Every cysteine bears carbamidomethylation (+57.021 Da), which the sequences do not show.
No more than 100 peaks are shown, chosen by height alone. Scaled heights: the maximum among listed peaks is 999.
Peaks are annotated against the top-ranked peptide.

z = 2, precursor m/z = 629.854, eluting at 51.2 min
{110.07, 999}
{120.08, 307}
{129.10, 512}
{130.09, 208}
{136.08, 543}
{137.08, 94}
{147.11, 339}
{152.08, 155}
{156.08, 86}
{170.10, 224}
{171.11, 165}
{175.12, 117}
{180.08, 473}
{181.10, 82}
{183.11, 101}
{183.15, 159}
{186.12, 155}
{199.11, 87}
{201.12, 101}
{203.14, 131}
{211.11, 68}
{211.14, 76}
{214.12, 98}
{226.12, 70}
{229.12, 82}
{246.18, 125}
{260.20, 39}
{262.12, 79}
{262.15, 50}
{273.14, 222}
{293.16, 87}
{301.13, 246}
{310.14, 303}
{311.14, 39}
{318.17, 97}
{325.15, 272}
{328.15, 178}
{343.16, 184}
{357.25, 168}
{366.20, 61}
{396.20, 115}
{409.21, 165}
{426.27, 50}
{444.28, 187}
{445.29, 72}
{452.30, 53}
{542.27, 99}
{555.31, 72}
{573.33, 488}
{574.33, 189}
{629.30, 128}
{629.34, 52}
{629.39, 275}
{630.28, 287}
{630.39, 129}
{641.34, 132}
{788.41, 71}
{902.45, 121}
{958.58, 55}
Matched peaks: 110.07 H immonium; 120.08 F immonium; 129.10 y1-H2O; 130.09 y1-NH3; 136.08 Y immonium; 137.08 Y immonium iso1; 147.11 y1; 183.15 internal PI-CO; 211.14 internal PI; 260.20 y2; 262.12 internal FN; 273.14 a2; 301.13 b2; 357.25 y3; 396.20 b3-H2O; 542.27 b4; 641.34 b5; 788.41 b6; 902.45 b7; 958.58 y8
Top candidate: HYLQVFNPIK - secure
PTMs: none
Bond coverage: 7 of 9
Organism: Equus caballus
Measured neutral mass: 1257.693 Da

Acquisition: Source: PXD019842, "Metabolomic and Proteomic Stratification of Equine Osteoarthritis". Sample source (organism): Equus caballus. Sample conditions: material: synovial fluid; extract: ProteoMiner depleted. The proteins underwent trypsin digestion. Measured on Q Exactive.